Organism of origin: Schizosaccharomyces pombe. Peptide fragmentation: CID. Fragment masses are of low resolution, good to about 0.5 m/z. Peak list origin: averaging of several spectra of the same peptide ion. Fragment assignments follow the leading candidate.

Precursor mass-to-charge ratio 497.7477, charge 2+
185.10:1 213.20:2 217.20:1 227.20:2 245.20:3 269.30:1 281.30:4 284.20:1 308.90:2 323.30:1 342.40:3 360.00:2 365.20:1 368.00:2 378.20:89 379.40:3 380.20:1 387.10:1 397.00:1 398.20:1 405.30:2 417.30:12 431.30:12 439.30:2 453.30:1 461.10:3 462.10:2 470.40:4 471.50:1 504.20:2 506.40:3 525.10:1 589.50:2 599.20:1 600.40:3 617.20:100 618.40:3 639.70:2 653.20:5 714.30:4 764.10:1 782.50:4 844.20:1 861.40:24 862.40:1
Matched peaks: 213.20 -> b2 | 281.30 -> y2 | 342.40 -> b3 | 378.20 -> y3 | 379.40 -> y3 13C | 506.40 -> y4 | 600.40 -> b5-NH3 | 617.20 -> b5 | 653.20 -> y5 | 714.30 -> b6 | 782.50 -> y6 | 861.40 -> b7 | 862.40 -> b7 13C
Shortlist:
1) VIEFQPFD [almost certain, 99%]
Chemical formula: C48H67N9O14; Monoisotopic mass: 993.4807 Da; Intensity explained: 76%; Protein: Plasma membrane ATPase 1 (pma1, P09627); Species: Schizosaccharomyces pombe; Stretches of unproven order: V1-I2